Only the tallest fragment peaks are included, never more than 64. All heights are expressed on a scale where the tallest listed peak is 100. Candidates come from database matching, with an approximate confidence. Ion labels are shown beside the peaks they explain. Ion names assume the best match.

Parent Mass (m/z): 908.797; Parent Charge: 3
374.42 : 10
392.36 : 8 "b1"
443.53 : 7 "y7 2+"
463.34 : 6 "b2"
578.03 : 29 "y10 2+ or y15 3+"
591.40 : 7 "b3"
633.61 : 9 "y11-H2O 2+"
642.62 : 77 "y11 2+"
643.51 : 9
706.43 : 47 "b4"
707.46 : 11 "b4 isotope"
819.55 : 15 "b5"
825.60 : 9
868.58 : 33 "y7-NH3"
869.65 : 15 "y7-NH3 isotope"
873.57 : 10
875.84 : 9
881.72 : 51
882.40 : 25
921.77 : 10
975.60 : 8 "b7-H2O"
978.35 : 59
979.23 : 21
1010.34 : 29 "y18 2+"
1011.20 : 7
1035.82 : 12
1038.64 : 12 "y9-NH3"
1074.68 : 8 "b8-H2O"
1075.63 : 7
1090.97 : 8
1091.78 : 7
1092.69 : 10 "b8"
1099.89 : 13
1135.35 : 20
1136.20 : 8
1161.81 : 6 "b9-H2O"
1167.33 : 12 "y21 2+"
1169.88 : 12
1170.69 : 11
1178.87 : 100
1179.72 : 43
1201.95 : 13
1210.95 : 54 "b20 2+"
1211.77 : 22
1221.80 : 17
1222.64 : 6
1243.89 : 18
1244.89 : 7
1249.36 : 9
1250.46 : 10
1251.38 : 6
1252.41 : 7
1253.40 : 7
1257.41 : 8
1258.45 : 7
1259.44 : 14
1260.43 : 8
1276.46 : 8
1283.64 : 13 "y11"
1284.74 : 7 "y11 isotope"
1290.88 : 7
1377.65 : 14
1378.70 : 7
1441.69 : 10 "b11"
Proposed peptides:
1. [+304.2054]-SAQDLSSVSM[+15.9949]DEVGIPLRNTER, 0.99
Modified residues: an iTRAQ 8-plex tag on the N-terminus and oxidation on M10
Formula: C105[13C]7H190N33[15N]O42S
Share of listed intensity explained: 40%
Bonds covered: 9 of 21
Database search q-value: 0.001

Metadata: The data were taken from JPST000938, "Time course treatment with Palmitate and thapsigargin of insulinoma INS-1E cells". Organism: Rattus rattus. Sample conditions: material: INS-1E insulinoma cells; strain: INS-1E. The enzyme used for digestion was trypsin. Precursors were fragmented using CID; instrument: LTQ Orbitrap Velos. Fragment tolerance: 0.5 m/z.